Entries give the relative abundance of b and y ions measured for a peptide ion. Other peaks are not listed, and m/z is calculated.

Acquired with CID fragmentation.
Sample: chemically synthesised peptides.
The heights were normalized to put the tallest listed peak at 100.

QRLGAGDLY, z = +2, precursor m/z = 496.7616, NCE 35
406.225   100 = b8^2
811.442   82 = b8
182.081   60 = y1
698.358   55 = b7
295.165   31 = y2
349.683   17 = b7^2
708.356   15 = y7
398.251   13 = b3
526.310   11 = b5
285.167   10 = b2
467.214   7 = y4
595.272   7 = y6
583.331   6 = b6
455.272   5 = b4
410.192   3 = y3
538.251   3 = y5
432.732   1 = y8^2

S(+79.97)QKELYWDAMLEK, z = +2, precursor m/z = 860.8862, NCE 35
829.349   100 = b6
706.344   89 = y6
892.423   51 = y7
1055.487   48 = y8
1297.613   47 = y10
777.387   46 = y12^2
713.358   42 = y11^2
591.317   40 = y5
1168.571   33 = y9
520.280   15 = y4
389.239   14 = y3
1130.455   13 = b8
787.833   10 = b12^2
666.286   9 = b5
1015.428   8 = b7
276.155   7 = y2
666.770   6 = b10^2
1201.493   6 = b9
1574.660   6 = b12
553.202   5 = b4
649.310   5 = y10^2
601.250   4 = b9^2
1332.533   4 = b10
446.715   3 = y7^2
508.218   3 = b7^2
415.178   2 = b6^2
424.159   2 = b3
528.247   2 = y8^2
1425.708   2 = y11
296.064   1 = b2
353.676   1 = y6^2

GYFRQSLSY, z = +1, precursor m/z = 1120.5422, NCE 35
524.262   100 = b4
939.468   90 = b8
852.436   48 = b7
900.457   25 = y7
652.320   24 = b5
753.389   23 = y6
739.352   22 = b6
597.288   9 = y5
368.160   7 = b3
1063.521   4 = y8